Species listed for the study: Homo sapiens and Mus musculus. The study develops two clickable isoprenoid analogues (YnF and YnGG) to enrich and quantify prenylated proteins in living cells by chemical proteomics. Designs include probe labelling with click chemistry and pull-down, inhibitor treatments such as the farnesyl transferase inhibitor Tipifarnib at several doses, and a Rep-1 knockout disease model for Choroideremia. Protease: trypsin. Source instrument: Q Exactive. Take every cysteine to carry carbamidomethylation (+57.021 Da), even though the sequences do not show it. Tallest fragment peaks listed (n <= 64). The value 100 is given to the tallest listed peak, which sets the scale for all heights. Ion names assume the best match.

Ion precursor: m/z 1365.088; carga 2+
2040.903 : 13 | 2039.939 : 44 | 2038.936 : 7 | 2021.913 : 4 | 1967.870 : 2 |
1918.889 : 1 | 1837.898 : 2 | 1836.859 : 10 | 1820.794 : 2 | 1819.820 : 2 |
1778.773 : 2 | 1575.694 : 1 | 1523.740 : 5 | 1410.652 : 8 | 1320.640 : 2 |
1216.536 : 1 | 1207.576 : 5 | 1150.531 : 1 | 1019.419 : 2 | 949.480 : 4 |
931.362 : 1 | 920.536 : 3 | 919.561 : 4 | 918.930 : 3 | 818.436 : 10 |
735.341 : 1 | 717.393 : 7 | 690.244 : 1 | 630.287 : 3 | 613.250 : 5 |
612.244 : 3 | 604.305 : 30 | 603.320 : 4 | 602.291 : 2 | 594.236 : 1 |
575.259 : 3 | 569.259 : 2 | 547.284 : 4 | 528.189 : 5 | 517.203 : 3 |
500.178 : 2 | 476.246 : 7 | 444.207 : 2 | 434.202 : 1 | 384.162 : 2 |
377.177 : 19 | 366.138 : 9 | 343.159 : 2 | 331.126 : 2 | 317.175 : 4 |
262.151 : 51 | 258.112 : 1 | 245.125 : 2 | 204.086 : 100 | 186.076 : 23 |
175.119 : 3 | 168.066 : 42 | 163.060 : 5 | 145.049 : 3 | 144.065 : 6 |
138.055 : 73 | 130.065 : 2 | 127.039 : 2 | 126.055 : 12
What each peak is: no assignments
Sequences that fit: unknown
Measured neutral mass: 2728.161 Da